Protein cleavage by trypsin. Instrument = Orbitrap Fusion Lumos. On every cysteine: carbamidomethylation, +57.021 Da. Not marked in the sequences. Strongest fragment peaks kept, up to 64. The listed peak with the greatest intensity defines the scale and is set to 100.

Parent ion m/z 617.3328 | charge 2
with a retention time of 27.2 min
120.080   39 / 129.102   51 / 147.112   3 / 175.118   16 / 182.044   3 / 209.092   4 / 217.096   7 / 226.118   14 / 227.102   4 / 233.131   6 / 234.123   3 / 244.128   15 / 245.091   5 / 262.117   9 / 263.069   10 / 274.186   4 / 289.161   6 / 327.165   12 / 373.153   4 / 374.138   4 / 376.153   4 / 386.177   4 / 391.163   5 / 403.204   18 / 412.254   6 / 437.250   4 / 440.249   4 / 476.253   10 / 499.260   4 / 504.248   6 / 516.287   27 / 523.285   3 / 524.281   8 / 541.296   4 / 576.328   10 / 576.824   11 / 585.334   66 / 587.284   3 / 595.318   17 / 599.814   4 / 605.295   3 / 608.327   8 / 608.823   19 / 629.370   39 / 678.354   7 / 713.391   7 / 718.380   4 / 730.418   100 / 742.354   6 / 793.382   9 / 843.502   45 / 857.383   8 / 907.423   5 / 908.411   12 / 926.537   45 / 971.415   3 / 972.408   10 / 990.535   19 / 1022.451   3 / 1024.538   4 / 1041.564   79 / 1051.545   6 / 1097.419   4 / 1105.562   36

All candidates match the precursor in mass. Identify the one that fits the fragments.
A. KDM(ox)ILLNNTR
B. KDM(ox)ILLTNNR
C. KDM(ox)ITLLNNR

KDM(ox)ITLLNNR, labeled C. Matched ions (b and y): 8 for A, 10 for B and 14 for C.

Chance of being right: 0.99
Interpreted peaks: 175.118 [y1] | 289.161 [y2] | 403.204 [y3] | 516.287 [y4] | 629.370 [y5] | 730.418 [y6] | 843.502 [y7] | 990.535 [y8] | 1105.562 [y9] | 244.128 [b2] | 391.163 [b3] | 504.248 [b4] | 605.295 [b5] | 718.380 [b6] | 386.177 [y3-NH3] | 499.260 [y4-NH3] | 713.391 [y6-NH3] | 926.537 [y8-CH4SO] | 1041.564 [y9-CH4SO] | 226.118 [b2-H2O] | 227.102 [b2-NH3] | 327.165 [b3-CH4SO] | 373.153 [b3-H2O] | 374.138 [b3-NH3] | 440.249 [b4-CH4SO] | 541.296 [b5-CH4SO] | 587.284 [b5-H2O] | 476.253 [a4] | 585.334 [prec-CH4SO++] | 608.327 [prec-H2O++] | 608.823 [prec-NH3++] | 263.069 [internal DM(ox)] | 376.153 [internal DM(ox)I]
Likely co-fragmented peptide: FNDNM(ox)ASYVR (2+, m/z 616.77): 262.117 [b2] | 274.186 [y2] | 437.250 [y3] | 524.281 [y4] | 595.318 [y5] | 742.354 [y6] | 971.415 [y8]